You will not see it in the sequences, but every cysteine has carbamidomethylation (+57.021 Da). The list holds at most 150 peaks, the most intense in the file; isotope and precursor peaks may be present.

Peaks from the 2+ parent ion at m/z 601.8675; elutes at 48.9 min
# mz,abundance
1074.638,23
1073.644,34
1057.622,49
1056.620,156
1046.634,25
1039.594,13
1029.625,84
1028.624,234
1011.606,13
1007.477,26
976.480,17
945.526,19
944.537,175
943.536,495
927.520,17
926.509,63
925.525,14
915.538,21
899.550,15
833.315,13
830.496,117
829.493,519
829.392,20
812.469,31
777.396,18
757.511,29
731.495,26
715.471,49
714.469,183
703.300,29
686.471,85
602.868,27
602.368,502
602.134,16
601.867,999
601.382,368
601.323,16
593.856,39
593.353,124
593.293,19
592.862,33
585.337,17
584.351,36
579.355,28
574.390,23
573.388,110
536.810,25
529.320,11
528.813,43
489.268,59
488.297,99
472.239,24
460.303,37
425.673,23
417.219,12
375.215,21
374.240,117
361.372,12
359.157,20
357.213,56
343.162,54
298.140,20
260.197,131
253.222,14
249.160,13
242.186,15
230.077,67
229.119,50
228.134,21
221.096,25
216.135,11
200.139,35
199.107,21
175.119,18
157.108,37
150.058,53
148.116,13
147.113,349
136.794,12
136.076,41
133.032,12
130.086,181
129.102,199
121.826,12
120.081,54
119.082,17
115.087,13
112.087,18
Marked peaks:
- 147.113: y1
- 260.197: y2
- 374.240: y3
- 489.268: y4
- 899.550: y8
- 1046.634: y9
- 375.215: b3
- 488.297: b4
- 714.469: b6
- 829.493: b7
- 943.536: b8
- 1056.620: b9
- 528.813: b9++
- 129.102: y1-H2O
- 130.086: y1-NH3
- 242.186: y2-H2O
- 357.213: y3-NH3
- 472.239: y4-NH3
- 584.351: b5-NH3
- 812.469: b7-NH3
- 925.525: b8-H2O
- 926.509: b8-NH3
- 1039.594: b9-NH3
- 460.303: a4
- 686.471: a6
- 915.538: a8
- 1028.624: a9
- 592.862: p-H2O++
- 593.353: p-NH3++
- 601.867: p++
- 200.139: int NL-CO
- 228.134: int NL
- 229.119: int ID
- 230.077: int DN
- 343.162: int IDN
- 112.087: R-NH3 immonium
- 120.081: F immonium
- 148.116: y1 isotope
- 529.320: b9++ isotope
- 593.856: p-NH3++ isotope
- 602.368: p++ isotope
- 602.868: p++ 2nd isotope
- 715.471: b6 isotope
- 830.496: b7 isotope
- 927.520: b8-NH3 isotope
- 944.537: b8 isotope
- 1029.625: a9 isotope
- 1057.622: b9 isotope
Top hit: RFALLIDNLK
Confidence: fair, 80%
Alternatives: RFALLLDNLK (speculative, 20%)
Leucine and isoleucine cannot be told apart here.
Observed mass: 1201.720 Da

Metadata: Conditions of this sample: organism: Brassica napus; material: rapeseed protein isolate; extract: alkaline extraction, acid precipitation, soluble at pH 7.2, ultrafiltration 3 kDa. Proteins were subjected to digestion with trypsin. Instrument and fragmentation method: Orbitrap Exploris 480, HCD.